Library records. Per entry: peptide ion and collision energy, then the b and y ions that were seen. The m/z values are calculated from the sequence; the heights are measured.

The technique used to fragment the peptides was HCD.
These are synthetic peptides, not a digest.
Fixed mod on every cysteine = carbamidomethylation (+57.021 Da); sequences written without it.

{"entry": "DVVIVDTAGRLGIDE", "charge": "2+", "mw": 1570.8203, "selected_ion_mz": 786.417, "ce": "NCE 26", "mz": [148.06, 215.10, 263.09, 314.17, 376.17, 427.26, 433.19, 513.78, 526.32, 546.28, 570.32, 573.29, 598.84, 629.84, 641.35, 679.37, 702.38, 712.89, 742.40, 759.40, 813.44, 830.44, 870.46, 931.48, 1026.56, 1046.51, 1139.64, 1145.58, 1196.66, 1258.66, 1309.75, 1357.73], "intensity": [6, 45, 35, 100, 5, 58, 6, 4, 15, 12, 1, 2, 4, 4, 2, 3, 9, 3, 6, 43, 3, 20, 1, 21, 21, 63, 15, 65, 14, 27, 15, 4], "ion": ["y1", "b2", "y2", "b3", "y3", "b4", "y4", "b10^2", "b5", "y5", "b11^2", "y11^2", "b12^2", "y12^2", "b6", "y13^2", "y6", "b14^2", "b7", "y7", "b8", "y8", "b9", "y9", "b10", "y10", "b11", "y11", "b12", "y12", "b13", "y13"]}

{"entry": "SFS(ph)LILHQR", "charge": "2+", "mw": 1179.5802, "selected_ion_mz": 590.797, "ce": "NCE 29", "mz": [175.12, 235.11, 277.16, 303.18, 333.71, 390.25, 402.11, 440.24, 473.75, 515.19, 553.32, 628.27, 666.40, 779.49, 946.49], "intensity": [13, 15, 3, 23, 5, 7, 6, 55, 11, 3, 100, 4, 60, 41, 12], "ion": ["y1", "b2", "y4^2", "y2", "y5^2", "y6^2", "b3", "y3", "y7^2", "b4", "y4", "b5", "y5", "y6", "y7"]}

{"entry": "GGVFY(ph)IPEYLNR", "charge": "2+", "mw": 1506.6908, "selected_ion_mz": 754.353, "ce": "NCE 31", "mz": [175.12, 214.12, 289.16, 361.19, 396.21, 402.25, 452.75, 565.31, 604.22, 647.80, 694.35, 717.30, 791.40, 904.49, 1147.52, 1294.59], "intensity": [3, 11, 3, 5, 2, 4, 1, 9, 13, 3, 3, 3, 100, 24, 20, 8], "ion": ["y1", "b3", "y2", "b4", "y6^2", "y3", "y7^2", "y4", "b5", "y9^2", "y5", "b6", "y6", "y7", "y8", "y9"]}

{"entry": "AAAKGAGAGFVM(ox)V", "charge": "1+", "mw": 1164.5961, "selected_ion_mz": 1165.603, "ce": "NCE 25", "mz": [364.19, 470.27, 598.33, 655.35, 696.34, 767.38, 802.42, 824.40, 901.49, 952.49, 1023.53, 1048.52], "intensity": [9, 20, 45, 18, 25, 10, 65, 33, 100, 31, 25, 47], "ion": ["y3", "b6", "b8", "b9", "y7", "y8", "b10", "y9", "b11", "y10", "y11", "b12"]}

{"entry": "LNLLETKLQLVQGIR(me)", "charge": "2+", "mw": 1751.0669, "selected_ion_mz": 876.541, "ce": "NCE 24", "mz": [189.13, 228.13, 302.22, 341.22, 359.24, 487.30, 583.34, 585.37, 586.37, 699.45, 706.44, 762.98, 812.49, 827.51, 925.57, 940.59, 1068.69, 1166.71, 1169.74, 1265.78, 1393.84], "intensity": [26, 14, 14, 24, 43, 18, 18, 15, 15, 19, 22, 43, 41, 75, 54, 100, 16, 25, 85, 18, 17], "ion": ["y1", "b2", "y2", "b3", "y3", "y4", "b5", "y10^2", "y5", "y6", "y12^2", "y13^2", "b7", "y7", "b8", "y8", "y9", "b10", "y10", "b11", "b12"]}

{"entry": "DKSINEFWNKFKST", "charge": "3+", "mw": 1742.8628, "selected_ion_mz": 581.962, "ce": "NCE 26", "mz": [120.07, 207.10, 244.13, 455.74, 482.26, 529.28, 610.36, 650.82, 687.33, 707.36, 724.40, 750.88, 769.39, 834.40, 910.48], "intensity": [6, 19, 25, 6, 6, 12, 6, 12, 19, 19, 12, 100, 19, 12, 12], "ion": ["y1", "y2", "b2", "y7^2", "y4", "y8^2", "y5", "y10^2", "b6", "y11^2", "y6", "y12^2", "b12^2", "b7", "y7"]}

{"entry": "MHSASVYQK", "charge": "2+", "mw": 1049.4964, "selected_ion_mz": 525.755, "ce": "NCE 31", "mz": [147.11, 269.11, 275.17, 356.14, 427.18, 438.23, 460.24, 514.21, 537.30, 613.28, 624.34, 695.37, 776.34, 782.40, 904.40, 919.46], "intensity": [13, 100, 10, 9, 2, 16, 59, 4, 3, 12, 7, 17, 9, 91, 4, 11], "ion": ["y1", "b2", "y2", "b3", "b4", "y3", "y8^2", "b5", "y4", "b6", "y5", "y6", "b7", "y7", "b8", "y8"]}

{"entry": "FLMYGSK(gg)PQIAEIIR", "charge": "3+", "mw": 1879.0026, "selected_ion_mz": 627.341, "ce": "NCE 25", "mz": [175.12, 261.16, 288.20, 392.20, 401.29, 470.28, 530.33, 591.35, 601.37, 634.87, 640.33, 663.38, 714.45, 744.91, 810.43, 866.97, 939.56], "intensity": [5, 61, 4, 16, 4, 30, 14, 9, 34, 8, 4, 32, 15, 70, 100, 11, 65], "ion": ["y1", "b2", "y2", "b3", "y3", "y8^2", "y4", "y9^2", "y5", "y10^2", "b10^2", "y11^2", "y6", "y12^2", "y13^2", "y14^2", "y8"]}

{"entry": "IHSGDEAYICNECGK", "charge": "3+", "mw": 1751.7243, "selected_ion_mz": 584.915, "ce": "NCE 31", "mz": [147.11, 204.13, 251.15, 320.14, 338.18, 355.66, 364.16, 384.14, 437.19, 440.69, 493.21, 510.23, 522.22, 607.25, 639.27, 710.31, 767.28, 873.37, 880.37, 986.46, 1043.43], "intensity": [2, 7, 10, 1, 1, 3, 21, 10, 3, 9, 9, 7, 1, 30, 18, 74, 100, 65, 40, 8, 7], "ion": ["y1", "y2", "b2", "b6^2", "b3", "b7^2", "y3", "y6^2", "b8^2", "y7^2", "y4", "b5", "y8^2", "y5", "b6", "b7", "y6", "b8", "y7", "b9", "y8"]}

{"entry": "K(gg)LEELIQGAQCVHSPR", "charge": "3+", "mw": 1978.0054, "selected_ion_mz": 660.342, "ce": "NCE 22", "mz": [175.12, 248.63, 272.17, 356.23, 359.20, 378.18, 442.21, 477.73, 485.27, 496.26, 506.24, 513.28, 548.80, 570.27, 595.33, 612.83, 614.31, 626.81, 683.36, 692.85, 727.40, 747.88, 755.36, 810.91, 812.40, 840.48, 854.43, 868.94, 883.42, 968.54, 1011.48, 1096.60, 1139.54], "intensity": [2, 6, 7, 29, 16, 2, 2, 3, 17, 10, 14, 6, 2, 13, 5, 3, 6, 19, 15, 2, 14, 28, 10, 9, 100, 11, 5, 17, 8, 5, 10, 2, 4], "ion": ["y1", "y4^2", "y2", "b2", "y3", "y6^2", "y7^2", "y8^2", "b3", "y4", "y9^2", "b8^2", "b9^2", "y10^2", "y5", "b10^2", "b4", "y11^2", "y12^2", "b11^2", "b5", "y13^2", "y6", "b13^2", "y14^2", "b6", "b14^2", "y15^2", "y7", "b7", "y9", "b9", "y10"]}

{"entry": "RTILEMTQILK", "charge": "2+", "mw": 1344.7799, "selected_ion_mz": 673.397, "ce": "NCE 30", "mz": [147.11, 260.20, 373.28, 423.23, 431.74, 484.32, 487.26, 501.34, 543.80, 602.39, 613.37, 733.43, 744.41, 845.45, 862.47, 973.51, 1086.60, 1189.69, 1199.68], "intensity": [42, 56, 12, 19, 3, 7, 14, 3, 15, 2, 23, 3, 22, 15, 6, 100, 82, 6, 44], "ion": ["y1", "y2", "y3", "b7^2", "y7^2", "b4", "b8^2", "y4", "b9^2", "y5", "b5", "y6", "b6", "b7", "y7", "b8", "b9", "y10", "b10"]}

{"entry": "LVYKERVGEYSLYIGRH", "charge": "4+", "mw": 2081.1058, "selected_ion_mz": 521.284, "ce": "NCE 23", "mz": [156.08, 185.10, 213.16, 241.65, 312.18, 323.18, 369.20, 376.22, 379.72, 395.23, 423.24, 442.23, 482.28, 483.92, 526.94, 534.28, 537.80, 569.64, 571.98, 597.80, 619.33, 623.99, 643.02, 645.35, 657.01, 662.85, 719.39, 758.43, 800.92], "intensity": [9, 2, 28, 32, 2, 41, 100, 4, 5, 2, 1, 5, 93, 1, 3, 2, 3, 7, 1, 1, 8, 77, 15, 46, 12, 55, 85, 3, 40], "ion": ["y1", "y3^2", "b2", "y4^2", "y2", "y5^2", "y3", "b3", "y6^2", "b6^2", "y7^2", "b11^3", "y4", "y12^3", "y13^3", "b13^3", "b9^2", "y14^3", "b14^3", "y10^2", "b10^2", "y15^3", "b16^3", "y5", "y16^3", "b11^2", "b12^2", "y6", "b13^2"]}

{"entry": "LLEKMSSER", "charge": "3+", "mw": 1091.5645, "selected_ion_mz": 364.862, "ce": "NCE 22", "mz": [175.12, 227.18, 304.16, 369.18, 391.19, 433.71, 478.23, 490.25, 609.27, 737.36, 866.40], "intensity": [3, 9, 2, 24, 7, 49, 24, 100, 32, 9, 1], "ion": ["y1", "b2", "y2", "y6^2", "y3", "y7^2", "y4", "y8^2", "y5", "y6", "y7"]}